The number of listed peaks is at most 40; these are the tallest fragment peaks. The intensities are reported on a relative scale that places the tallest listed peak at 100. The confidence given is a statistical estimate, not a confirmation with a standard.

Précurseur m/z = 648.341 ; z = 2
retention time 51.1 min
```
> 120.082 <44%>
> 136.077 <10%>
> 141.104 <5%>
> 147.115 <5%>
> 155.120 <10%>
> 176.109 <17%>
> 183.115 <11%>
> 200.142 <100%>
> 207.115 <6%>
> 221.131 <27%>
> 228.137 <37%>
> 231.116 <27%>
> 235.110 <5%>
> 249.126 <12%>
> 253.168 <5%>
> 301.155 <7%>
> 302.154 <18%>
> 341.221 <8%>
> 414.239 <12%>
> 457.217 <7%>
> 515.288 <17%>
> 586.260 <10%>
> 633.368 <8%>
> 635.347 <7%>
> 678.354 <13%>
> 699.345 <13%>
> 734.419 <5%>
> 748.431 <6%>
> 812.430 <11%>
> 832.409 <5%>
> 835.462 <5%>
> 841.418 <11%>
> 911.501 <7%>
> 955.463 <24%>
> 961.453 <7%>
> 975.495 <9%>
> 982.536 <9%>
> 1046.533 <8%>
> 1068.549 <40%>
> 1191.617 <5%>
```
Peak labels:
y1+ +K 147.12
y3+ +N(-17.03)G 301.16
y4+ +I 414.24
y5+ +T 515.29
y6+ +Y 678.35
y7+ +Y 841.42
y8+ +N 955.46
y9+ +L 1068.55
b2+ +NI 228.14
b3+ +L 341.22
a2+ 200.14
Imm-Y 136.08
Sequence: NILNYYTIN(-17.03)GK - 70%

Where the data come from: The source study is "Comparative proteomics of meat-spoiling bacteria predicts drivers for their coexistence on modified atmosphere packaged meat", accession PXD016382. Conditions of this sample: material: bacterial cells; medium: meat simulation medium; time: exponential growth phase. The protease here was trypsin. Instrument: Q Exactive HF-X, HCD.